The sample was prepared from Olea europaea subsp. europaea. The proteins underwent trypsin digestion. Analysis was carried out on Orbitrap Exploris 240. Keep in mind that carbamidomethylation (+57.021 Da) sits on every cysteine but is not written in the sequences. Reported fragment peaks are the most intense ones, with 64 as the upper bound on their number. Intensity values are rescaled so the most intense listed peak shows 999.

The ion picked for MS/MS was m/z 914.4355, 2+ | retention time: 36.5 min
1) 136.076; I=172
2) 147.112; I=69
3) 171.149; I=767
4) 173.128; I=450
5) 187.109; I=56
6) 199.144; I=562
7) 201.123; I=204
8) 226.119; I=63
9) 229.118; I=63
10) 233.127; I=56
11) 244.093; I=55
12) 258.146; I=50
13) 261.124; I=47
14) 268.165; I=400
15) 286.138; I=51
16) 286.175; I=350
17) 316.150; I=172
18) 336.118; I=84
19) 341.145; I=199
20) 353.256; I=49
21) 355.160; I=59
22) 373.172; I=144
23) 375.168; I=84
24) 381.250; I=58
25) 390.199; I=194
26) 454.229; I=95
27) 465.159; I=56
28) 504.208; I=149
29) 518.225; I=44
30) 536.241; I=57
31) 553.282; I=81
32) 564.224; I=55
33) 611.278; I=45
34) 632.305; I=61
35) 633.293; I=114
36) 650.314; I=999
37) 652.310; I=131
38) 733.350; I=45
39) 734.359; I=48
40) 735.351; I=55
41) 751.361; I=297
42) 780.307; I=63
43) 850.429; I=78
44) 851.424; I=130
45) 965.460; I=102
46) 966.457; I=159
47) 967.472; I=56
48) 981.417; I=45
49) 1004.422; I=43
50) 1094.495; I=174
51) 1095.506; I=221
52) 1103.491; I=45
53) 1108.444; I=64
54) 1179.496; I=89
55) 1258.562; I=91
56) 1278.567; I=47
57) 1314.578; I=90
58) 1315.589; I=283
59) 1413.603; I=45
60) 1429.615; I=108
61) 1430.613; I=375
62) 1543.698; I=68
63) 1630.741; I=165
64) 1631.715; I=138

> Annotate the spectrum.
{"y1+ +K": 147.112, "y3+ +NE": 390.199, "y5+ +PY": 650.314, "y6+ +T": 751.361, "y7+ +V": 850.429, "y8+ +D": 965.460, "y9+ +E": 1094.495, "y11+ +GY": 1314.578, "y12+ +D": 1429.615, "b2+ +VV": 199.144, "b3+ +S": 286.175, "y2-H2O+": 258.146, "y3-NH3+": 373.172, "y4-NH3+": 536.241, "y5-H2O+": 632.305, "y5-NH3+": 633.293, "y6-H2O+": 733.350, "b3-H2O+": 268.165, "b4-H2O+": 381.250, "a2+": 171.149, "int SI-CO": 173.128, "int VS": 187.109, "int SI": 201.123, "int ID": 229.118, "int PY-CO": 233.127, "int NE": 244.093, "int PY": 261.124, "int IDG": 286.138, "int SID": 316.150, "int DGY": 336.118, "int PYN": 375.168, "int DGYE": 465.159, "int PYNE": 504.208, "immonium Y": 136.076, "y9+ isotope": 1095.506}

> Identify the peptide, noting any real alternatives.
VVSIDGYEDVTPYNEK
Probability: 99%

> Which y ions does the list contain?
y1, y3, y5, y6, y7, y8, y9, y11 and y12.